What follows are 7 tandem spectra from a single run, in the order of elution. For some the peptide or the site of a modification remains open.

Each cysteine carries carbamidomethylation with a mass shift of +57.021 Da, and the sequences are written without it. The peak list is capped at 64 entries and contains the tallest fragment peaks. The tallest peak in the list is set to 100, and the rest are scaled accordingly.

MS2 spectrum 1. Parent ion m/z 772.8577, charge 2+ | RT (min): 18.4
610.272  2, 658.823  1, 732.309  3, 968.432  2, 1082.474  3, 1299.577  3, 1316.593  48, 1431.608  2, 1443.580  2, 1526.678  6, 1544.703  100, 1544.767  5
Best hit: LDPHNHVLY[Phospho]SNR
Assignment confidence: probable
Runners-up: n/a
Marked peaks:
y9++	610.272
y5+	732.309
y7+	968.432
y8+	1082.474
y10-NH3+	1299.577
y10+	1316.593
y11+	1431.608
parent+	1544.703

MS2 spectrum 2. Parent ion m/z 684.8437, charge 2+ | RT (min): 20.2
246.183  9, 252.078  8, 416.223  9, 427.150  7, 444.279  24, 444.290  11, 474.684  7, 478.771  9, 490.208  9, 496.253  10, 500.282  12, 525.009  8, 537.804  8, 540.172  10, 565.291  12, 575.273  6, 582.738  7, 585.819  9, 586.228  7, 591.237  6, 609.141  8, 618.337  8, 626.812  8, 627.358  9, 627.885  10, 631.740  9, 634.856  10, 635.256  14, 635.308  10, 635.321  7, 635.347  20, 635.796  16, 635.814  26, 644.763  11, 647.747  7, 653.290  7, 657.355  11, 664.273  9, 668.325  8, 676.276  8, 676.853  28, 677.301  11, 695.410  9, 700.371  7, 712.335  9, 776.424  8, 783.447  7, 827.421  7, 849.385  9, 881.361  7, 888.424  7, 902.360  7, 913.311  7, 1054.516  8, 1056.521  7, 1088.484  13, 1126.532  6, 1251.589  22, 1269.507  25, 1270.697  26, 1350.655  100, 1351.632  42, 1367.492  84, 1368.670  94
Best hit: QSVDKVTS[Phospho]PTKV
Assignment confidence: favoured
Runners-up: QSVDKVT[Phospho]SPTKV, outside chance
The peaks do not settle the modification site.
Marked peaks (best match):
y2+	246.183
y4+	444.279
y9-H3PO4++	478.771
b6+	657.355
y6+	712.335
b8-H3PO4+	827.421
y9+	1054.516
b11+	1251.589
parent+	1368.670

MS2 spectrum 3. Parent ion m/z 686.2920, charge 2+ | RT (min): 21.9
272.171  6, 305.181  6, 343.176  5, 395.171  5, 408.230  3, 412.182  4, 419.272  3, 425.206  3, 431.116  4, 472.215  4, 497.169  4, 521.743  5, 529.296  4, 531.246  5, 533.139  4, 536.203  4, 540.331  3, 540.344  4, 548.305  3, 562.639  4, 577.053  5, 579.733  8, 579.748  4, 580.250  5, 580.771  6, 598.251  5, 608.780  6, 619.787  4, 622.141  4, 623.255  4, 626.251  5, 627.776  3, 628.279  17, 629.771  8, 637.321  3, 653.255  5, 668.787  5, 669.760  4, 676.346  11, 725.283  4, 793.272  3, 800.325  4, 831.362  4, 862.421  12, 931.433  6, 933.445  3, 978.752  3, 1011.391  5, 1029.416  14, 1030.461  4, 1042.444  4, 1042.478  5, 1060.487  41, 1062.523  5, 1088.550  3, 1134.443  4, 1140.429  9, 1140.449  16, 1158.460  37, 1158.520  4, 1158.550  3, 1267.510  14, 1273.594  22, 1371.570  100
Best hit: NVES[Phospho]GEEELASK
Assignment confidence: probable
Runners-up: n/a
Marked peaks:
y3+	305.181
b4-H3PO4+	412.182
y5-H2O+	529.296
y10++	579.733
b6-H3PO4+	598.251
y6+	676.346
y8+	862.421
y9-H3PO4+	931.433
y9-H2O+	1011.391
y9+	1029.416
y10-H3PO4+	1060.487
y10-H2O+	1140.449
y10+	1158.460
parent+	1371.570

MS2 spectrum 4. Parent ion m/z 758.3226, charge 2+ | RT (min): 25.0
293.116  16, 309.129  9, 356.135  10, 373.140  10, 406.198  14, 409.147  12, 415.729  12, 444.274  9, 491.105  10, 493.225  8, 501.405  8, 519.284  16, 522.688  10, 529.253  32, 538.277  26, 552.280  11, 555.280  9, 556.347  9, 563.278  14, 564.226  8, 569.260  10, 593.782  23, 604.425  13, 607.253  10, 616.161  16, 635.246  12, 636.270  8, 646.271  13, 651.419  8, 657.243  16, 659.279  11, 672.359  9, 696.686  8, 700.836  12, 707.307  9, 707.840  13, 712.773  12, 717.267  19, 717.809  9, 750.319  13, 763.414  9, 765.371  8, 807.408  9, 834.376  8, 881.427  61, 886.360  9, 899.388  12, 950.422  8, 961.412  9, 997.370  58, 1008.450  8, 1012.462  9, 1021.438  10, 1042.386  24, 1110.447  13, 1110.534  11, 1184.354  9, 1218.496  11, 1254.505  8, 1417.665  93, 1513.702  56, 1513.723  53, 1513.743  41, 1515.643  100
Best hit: YELISET[Phospho]GGSHDK
Assignment confidence: uncertain
Runners-up: YELISETGGS[Phospho]HDK, uncertain
The peaks do not settle the modification site.
Marked peaks (best match):
b2+	293.116
b3+	406.198
b4+	519.284
y11-H3PO4++	563.278
y9-H3PO4+	899.388
y9+	997.370
y10-H3PO4+	1012.462
y10+	1110.447
b11+	1254.505
parent+	1515.643

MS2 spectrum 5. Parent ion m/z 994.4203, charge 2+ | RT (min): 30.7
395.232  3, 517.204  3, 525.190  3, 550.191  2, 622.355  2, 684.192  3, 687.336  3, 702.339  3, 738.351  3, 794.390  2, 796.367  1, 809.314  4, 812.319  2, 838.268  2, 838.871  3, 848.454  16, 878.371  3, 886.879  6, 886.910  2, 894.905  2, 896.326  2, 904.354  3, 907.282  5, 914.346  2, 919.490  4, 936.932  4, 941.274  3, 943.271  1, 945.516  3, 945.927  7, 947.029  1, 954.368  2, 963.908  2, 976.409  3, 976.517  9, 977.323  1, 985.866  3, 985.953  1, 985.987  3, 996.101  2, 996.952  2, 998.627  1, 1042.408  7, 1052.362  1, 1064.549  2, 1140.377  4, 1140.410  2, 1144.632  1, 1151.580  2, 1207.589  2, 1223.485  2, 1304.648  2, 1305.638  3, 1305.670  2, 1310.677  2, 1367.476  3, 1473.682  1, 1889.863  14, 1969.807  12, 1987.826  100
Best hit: SQDADS[Phospho]PGSSGAPENLTFK
Assignment confidence: secure
Runners-up: n/a
Marked peaks:
y3+	395.232
y5+	622.355
b6+	684.192
y14-H3PO4++	687.336
b8+	838.268
y7+	848.454
y17-NH3++	878.371
y17++	886.879
b9-H2O+	907.282
b10-H3PO4+	914.346
y8+	919.490
y9+	976.517
b12-H3PO4+	1042.408
b12+	1140.377
y12+	1207.589
y13+	1304.648
parent+	1987.826

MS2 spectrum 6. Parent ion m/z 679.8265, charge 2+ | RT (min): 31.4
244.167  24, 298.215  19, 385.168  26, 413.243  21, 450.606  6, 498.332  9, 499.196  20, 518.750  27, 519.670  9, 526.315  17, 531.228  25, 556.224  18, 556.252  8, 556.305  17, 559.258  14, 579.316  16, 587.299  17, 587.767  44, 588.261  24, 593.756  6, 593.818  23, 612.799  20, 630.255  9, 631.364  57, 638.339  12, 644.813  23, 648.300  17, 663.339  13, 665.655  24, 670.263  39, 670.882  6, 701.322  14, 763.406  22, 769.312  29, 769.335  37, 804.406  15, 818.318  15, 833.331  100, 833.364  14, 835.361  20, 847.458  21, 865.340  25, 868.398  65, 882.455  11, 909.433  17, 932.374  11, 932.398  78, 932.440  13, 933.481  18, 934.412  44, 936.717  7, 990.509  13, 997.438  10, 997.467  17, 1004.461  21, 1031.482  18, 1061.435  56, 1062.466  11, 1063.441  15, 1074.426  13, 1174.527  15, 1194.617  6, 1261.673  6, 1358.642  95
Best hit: IALYET[Phospho]PTGWK
Assignment confidence: favoured
Runners-up: IALYETPT[Phospho]GWK, outside chance
The peaks do not settle the modification site.
Marked peaks (best match):
b3+	298.215
y6++	385.168
y8++	531.228
y9++	587.767
y6+	769.335
b7+	868.398
y8+	1061.435
y9+	1174.527
parent+	1358.642

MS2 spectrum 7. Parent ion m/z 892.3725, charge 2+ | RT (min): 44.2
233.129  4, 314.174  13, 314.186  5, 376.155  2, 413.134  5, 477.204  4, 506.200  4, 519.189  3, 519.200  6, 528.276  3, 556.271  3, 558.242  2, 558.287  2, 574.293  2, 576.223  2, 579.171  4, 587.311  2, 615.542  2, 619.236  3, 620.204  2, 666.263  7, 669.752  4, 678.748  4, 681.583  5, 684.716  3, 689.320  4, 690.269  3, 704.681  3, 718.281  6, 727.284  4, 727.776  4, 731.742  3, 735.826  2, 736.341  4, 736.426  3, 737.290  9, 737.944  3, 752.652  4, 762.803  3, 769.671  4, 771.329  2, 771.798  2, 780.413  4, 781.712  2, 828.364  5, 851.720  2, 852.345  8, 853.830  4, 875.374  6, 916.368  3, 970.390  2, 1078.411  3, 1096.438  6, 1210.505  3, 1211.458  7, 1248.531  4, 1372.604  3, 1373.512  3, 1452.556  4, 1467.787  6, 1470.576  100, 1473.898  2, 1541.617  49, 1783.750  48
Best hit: ELAPYDENWFY[Phospho]TR
Assignment confidence: secure
Runners-up: n/a
Marked peaks:
b3+	314.174
int PYD	376.155
y3+	519.200
b5-H2O+	556.271
b5+	574.293
int PYDEN	619.236
y4+	666.263
y9-NH3++	678.748
b6+	689.320
y10-NH3++	727.284
y11-NH3++	762.803
y5+	852.345
y7-NH3+	1078.411
b10-NH3+	1248.531
y9+	1373.512
y10-H2O+	1452.556
y10+	1470.576
y11+	1541.617
parent+	1783.750

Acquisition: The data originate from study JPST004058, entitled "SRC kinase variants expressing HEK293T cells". Origin (species): Homo sapiens. Sample conditions: strain: HEK293T; material: cell lysate; extract: TiO2 phosphopeptide enrichment. Protein digestion was performed with trypsin.